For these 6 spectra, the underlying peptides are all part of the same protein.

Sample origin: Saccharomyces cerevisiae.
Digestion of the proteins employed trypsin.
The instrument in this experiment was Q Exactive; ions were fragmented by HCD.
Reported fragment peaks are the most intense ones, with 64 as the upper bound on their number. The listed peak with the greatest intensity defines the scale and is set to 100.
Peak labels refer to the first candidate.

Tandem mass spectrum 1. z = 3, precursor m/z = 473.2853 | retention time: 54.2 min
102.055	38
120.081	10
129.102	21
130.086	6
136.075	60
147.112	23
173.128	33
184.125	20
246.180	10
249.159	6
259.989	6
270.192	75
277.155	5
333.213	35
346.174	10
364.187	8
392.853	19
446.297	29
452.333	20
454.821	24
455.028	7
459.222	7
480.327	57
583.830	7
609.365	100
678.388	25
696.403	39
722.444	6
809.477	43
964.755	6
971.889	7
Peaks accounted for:
147.112: y1 +K
246.180: y2 +V
333.213: y3 +S
446.297: y4 +L
722.444: y6 +LY
270.192: b2 +RI
184.125: b3^2 +P
480.327: b4 +L
609.365: b5 +E
696.403: b6 +S
809.477: b7 +L
129.102: y1-18
130.086: y1-17
678.388: b6-18
452.333: a4
249.159: int(LY-28)
277.155: int(LY)
346.174: int(SLY-18)
364.187: int(SLY)
102.055: Imm-E
136.075: Imm-Y
Proposed sequence: RIPLESLYLSVK [almost certain]

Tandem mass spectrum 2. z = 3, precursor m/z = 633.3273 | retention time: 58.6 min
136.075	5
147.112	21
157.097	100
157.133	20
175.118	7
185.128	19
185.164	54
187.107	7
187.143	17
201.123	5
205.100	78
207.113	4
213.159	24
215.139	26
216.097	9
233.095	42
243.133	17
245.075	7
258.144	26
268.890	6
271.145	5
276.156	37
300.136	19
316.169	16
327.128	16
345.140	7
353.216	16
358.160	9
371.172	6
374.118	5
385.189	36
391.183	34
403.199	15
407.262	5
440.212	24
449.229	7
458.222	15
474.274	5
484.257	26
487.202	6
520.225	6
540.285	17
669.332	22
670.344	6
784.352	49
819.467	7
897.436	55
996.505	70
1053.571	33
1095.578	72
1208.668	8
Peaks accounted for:
175.118: y1 +R
540.285: y4 +VHE
669.332: y5 +E
784.352: y6 +D
897.436: y7 +I
449.229: y7^2
996.505: y8 +V
1095.578: y9 +V
1208.668: y10 +I
233.095: b2 +TM
440.212: y7-18^2
205.100: a2
327.128: int(ENT-18)
345.140: int(ENT)
358.160: int(IDE)
458.222: int(LENT)
Proposed sequence: TMLENTIVVIDEVHER [almost certain]

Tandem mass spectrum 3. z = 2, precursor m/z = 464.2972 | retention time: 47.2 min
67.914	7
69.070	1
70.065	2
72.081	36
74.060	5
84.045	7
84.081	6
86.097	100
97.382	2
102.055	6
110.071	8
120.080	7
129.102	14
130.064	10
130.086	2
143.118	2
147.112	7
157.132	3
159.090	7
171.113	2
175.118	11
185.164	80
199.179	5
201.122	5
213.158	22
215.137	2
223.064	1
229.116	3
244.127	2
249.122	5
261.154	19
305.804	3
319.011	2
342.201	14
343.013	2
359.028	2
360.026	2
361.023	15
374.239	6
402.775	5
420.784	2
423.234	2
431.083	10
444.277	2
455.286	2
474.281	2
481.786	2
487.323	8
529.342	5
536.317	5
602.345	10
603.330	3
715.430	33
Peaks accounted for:
147.112: y1 +K
261.154: y2 +N
374.239: y3 +I
487.323: y4 +I
602.345: y5 +D
715.430: y6 +I
213.158: b2 +VI
129.102: y1-18
130.086: y1-17
244.127: y2-17
185.164: a2
455.286: parent-18^2
201.122: int(ID-28)
229.116: int(ID)
342.201: int(IID)
72.081: Imm-V
84.081: Imm-K-17
86.097: Imm-L/I
Proposed sequence: VIIDIINK [almost certain]

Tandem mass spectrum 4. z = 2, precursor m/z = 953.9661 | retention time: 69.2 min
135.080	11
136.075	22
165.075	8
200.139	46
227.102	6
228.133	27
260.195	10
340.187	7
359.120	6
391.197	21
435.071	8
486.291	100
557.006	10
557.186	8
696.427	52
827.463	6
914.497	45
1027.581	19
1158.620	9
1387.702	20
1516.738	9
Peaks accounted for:
260.195: y2 +IK
486.291: y4 +PE
696.427: y6 +PI
827.463: y7 +M
914.497: y8 +S
1027.581: y9 +I
1158.620: y10 +M
1387.702: y12 +ND
1516.738: y13 +E
228.133: b2 +NL
391.197: b3 +Y
200.139: a2
227.102: int(PE)
340.187: int(IPE)
359.120: int(END)
136.075: Imm-Y
Proposed sequence: NLYENDMISMPIPEIK [almost certain]

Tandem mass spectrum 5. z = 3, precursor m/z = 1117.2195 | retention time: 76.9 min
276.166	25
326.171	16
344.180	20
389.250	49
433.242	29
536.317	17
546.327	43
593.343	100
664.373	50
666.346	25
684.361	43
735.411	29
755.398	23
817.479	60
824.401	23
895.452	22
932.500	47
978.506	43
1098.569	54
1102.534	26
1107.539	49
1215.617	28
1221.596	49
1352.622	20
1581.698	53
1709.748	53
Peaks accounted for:
276.166: y2 +TR
389.250: y3 +L
536.317: y4 +F
593.343: y5 +G
664.373: y6 +A
735.411: y7 +A
978.506: y9 +NE
1107.539: y10 +E
1221.596: y11 +N
1352.622: y12 +M
1581.698: y14 +ND
1709.748: y15 +Q
344.180: b3 +LTE
1102.534: b11
1215.617: b12 +L
326.171: b3-18
Proposed sequence: LTEIGVSSDEALLALQQNDMNENEAAGFLTR [highly likely]

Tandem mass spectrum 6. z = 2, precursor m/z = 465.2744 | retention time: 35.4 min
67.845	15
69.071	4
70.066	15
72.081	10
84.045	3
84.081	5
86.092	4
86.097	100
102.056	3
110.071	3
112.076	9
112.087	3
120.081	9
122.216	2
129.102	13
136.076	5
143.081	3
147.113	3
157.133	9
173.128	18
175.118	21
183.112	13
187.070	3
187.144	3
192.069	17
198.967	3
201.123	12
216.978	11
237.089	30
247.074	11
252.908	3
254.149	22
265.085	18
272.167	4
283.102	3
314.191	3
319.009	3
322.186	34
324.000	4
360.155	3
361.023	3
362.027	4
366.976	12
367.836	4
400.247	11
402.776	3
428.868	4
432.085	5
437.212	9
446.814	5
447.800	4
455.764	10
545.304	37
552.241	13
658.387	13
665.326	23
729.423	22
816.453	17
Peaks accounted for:
175.118: y1 +R
545.304: y5
658.387: y6 +I
729.423: y7 +A
816.453: y8 +S
201.123: b2 +IS
183.112: b2-18
254.149: b3-18
173.128: a2
84.045: Imm-E-18
86.097: Imm-L/I
102.056: Imm-E
112.087: Imm-R-17
Proposed sequence: ISAIGLAER [almost certain]

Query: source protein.
Putative ATP-dependent RNA helicase YLR419W (YLR419W, Q06698).

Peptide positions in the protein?
LTEIGVSSDEALLALQQNDMNENEAAGFLTR (375-405), VIIDIINK (612-619), ISAIGLAER (665-673), TMLENTIVVIDEVHER (719-734), NLYENDMISMPIPEIK (990-1005), RIPLESLYLSVK (1006-1017).

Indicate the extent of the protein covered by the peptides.
The coverage comes to 92 of 1435 residues, or 6%.